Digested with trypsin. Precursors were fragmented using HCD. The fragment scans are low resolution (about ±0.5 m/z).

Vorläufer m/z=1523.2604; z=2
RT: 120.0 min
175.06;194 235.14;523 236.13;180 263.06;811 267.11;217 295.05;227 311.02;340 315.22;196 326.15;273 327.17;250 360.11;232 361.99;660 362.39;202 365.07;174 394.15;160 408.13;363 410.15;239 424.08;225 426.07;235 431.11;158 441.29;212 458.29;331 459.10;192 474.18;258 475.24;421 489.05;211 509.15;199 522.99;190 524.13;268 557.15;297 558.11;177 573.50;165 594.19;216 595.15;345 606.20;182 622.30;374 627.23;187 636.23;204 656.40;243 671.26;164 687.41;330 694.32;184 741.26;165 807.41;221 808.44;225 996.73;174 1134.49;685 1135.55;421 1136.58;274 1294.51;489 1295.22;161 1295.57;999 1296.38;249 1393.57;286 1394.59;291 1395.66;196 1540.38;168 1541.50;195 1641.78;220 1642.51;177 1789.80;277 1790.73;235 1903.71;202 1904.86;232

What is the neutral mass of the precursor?
3044.506 Da, from (m/z − 1.00728) × 2.

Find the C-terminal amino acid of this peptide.
R = arginine.

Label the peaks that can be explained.
y1 175.06
y4 524.13
y5 595.15
y6 694.32
y7 807.41
y10 1134.49
y11 1294.51
y12 1393.57
y14 1641.78
y16 1903.71
b2 263.06
b3 361.99
b4 475.24
b5 622.30
y3-NH3 360.11
a2 235.14
a5 594.19
a6 741.26
y10 M+1 1135.55
y12 M+1 1394.59
y16 M+1 1904.86

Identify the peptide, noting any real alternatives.
1) YVVLFFYPLDFTFVC(+57.02)PTEIVAFSDR | 99%

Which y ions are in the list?
y1, y4, y5, y6, y7, y10, y11, y12, y14 and y16.